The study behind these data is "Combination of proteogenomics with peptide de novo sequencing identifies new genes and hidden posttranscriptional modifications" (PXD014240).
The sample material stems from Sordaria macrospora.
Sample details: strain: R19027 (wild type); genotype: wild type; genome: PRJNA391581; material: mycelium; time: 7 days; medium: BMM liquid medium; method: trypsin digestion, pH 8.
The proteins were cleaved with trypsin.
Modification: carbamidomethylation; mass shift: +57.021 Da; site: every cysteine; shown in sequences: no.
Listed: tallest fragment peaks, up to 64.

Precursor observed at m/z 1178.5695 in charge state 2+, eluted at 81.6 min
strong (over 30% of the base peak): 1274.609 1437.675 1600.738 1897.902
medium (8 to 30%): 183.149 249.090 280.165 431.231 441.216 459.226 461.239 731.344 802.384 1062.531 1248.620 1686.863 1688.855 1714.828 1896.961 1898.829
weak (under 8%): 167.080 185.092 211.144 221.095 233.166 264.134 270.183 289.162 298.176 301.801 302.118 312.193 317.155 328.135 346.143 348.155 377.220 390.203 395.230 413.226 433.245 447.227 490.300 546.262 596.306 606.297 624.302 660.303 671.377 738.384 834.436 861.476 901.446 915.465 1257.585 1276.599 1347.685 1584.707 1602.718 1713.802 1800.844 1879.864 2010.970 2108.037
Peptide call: M[Oxidation]TPLPSIYYPDFIAANQENR [confident]
Modifications: oxidation on M1 | Calculated mass: 2355.1205 Da | Error: +1.7 ppm | Bonds covered: 14 of 19 | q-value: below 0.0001 | Protein: inositol-3-phosphate synthase (SMACR_06543, A0A8S8ZXD5) | Residues: 193-212 | Residues whose order the peaks leave open: M1-T2, S6-I7, P10-D11, Q17-E18, N19-R20
Annotated peaks:
- 289.16: y2
- 546.26: y4
- 660.30: y5
- 731.34: y6
- 802.38: y7
- 915.47: y8
- 1062.53: y9
- 1274.61: y11
- 1437.68: y12
- 1600.74: y13
- 1800.84: y15
- 1897.90: y16
- 2010.97: y17
- 2108.04: y18
- 249.09: b2
- 346.14: b3
- 459.23: b4
- 1257.59: y11-NH3
- 185.09: b2-CH4SO
- 328.14: b3-H2O
- 395.23: b4-CH4SO
- 441.22: b4-H2O
- 738.38: b7-H2O
- 901.45: b8-H2O
- 1276.60: b11-H2O
- 221.10: a2
- 431.23: a4
- 183.15: PL-CO internal
- 211.14: PL internal
- 280.17: LPS-H2O internal
- 298.18: LPS internal
- 312.19: TPL internal
- 447.23: DFIA internal
- 461.24: PSIY internal
- 624.30: PSIYY internal
- 671.38: PLPSIY internal